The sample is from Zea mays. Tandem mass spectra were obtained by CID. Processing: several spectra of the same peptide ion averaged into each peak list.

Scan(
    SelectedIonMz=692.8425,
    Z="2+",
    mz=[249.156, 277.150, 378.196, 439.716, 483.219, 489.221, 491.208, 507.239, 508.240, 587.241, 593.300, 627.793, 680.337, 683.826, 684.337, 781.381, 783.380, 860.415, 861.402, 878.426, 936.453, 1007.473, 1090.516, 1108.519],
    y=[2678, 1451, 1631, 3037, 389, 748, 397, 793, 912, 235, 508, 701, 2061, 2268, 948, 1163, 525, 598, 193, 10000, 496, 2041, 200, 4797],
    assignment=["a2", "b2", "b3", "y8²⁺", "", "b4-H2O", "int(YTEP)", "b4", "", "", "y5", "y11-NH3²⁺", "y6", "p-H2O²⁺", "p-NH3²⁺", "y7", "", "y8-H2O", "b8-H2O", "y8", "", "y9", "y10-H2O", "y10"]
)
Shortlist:
* IYTEPTSSTMVR (99%)
Modifications: none
Formula: C59H97N15O21S
Theoretical neutral mass: 1383.6704 Da
Stretches of unproven order: I1-Y2, S8-R12